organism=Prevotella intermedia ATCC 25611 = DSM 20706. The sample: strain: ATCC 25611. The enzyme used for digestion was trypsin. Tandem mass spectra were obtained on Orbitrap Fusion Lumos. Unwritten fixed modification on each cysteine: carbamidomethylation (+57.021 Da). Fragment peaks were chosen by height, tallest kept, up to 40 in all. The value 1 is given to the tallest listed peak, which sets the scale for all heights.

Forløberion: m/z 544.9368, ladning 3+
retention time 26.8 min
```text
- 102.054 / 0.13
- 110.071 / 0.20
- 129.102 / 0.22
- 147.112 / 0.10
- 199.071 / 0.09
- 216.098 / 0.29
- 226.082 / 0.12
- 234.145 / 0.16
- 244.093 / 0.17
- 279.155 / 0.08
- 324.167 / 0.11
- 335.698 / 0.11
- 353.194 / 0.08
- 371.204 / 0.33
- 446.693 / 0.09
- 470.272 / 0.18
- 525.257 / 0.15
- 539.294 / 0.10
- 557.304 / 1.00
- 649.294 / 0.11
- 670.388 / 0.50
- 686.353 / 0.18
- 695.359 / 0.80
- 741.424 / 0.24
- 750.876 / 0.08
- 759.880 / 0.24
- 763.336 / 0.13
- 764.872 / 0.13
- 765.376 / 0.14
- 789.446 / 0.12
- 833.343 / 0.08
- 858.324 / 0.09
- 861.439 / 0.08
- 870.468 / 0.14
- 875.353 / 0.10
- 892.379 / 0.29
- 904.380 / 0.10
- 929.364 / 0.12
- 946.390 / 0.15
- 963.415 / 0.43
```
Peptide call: NESRFEEALSVHSK [confident]
Modified residues: none
Calculated monoisotopic mass: 1631.7903 Da
Bond coverage: 10 of 13
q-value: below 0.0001
Order taken from the database: S3-E6
Matched peaks:
imm. E 102.05
imm. H 110.07
y1-H2O 129.10
y1 147.11
a2 216.10
b2-H2O 226.08
y2 234.15
b2 244.09
y5(2+) 279.16
internal SVH 324.17
y6(2+) 335.70
y3-H2O 353.19
y3 371.20
b7(2+) 446.69
y4 470.27
y5-H2O 539.29
y5 557.30
y6 670.39
y12-H2O(2+) 686.35
y12(2+) 695.36
y7 741.42
y13-H2O(2+) 750.88
y13(2+) 759.88
b6 763.34
y8 870.47
b7-NH3 875.35
b7 892.38
b8-NH3 946.39
b8 963.42